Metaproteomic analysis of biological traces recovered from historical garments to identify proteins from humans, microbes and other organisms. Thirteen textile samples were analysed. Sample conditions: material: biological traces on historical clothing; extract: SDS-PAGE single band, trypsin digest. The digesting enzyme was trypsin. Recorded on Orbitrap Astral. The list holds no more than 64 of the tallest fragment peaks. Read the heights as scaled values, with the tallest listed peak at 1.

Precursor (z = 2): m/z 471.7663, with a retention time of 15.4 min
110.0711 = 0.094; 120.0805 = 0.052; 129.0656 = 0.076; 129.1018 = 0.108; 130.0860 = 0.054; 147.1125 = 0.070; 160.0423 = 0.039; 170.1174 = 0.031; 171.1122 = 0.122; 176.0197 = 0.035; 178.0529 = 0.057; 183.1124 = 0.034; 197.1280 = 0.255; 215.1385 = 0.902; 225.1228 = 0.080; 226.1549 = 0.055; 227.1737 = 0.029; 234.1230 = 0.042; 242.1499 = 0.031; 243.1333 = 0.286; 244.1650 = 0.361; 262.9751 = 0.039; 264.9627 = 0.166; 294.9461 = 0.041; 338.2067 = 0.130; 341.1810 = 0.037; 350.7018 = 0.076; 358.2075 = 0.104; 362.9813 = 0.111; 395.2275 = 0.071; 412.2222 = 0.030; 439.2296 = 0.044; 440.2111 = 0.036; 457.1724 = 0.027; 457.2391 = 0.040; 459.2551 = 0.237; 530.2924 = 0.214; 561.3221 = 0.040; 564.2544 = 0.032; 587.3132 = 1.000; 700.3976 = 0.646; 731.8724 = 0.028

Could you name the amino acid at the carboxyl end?
K, lysine.

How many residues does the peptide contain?
9 amino acid residues.

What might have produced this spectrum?
EILGATNPK 99%

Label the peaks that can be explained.
587.3132 -> y6; 215.1385 -> a2; 700.3976 -> y7; 244.1650 -> y2; 243.1333 -> b2; 459.2551 -> y4; 530.2924 -> y5; 338.2067 -> b3-H2O; 171.1122 -> internal-LG; 129.1018 -> y1-H2O; 358.2075 -> y3; 225.1228 -> b2-H2O; 350.7018 -> y7^2; 129.0656 -> internal-GA; 395.2275 -> b4-H2O; 147.1125 -> y1; 226.1549 -> y2-H2O; 130.0860 -> y1-NH3; 341.1810 -> y3-NH3; 242.1499 -> internal-LGA; 227.1737 -> internal-IL

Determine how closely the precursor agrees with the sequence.
The m/z should be 471.7664 in theory, so the error is -0.2 ppm.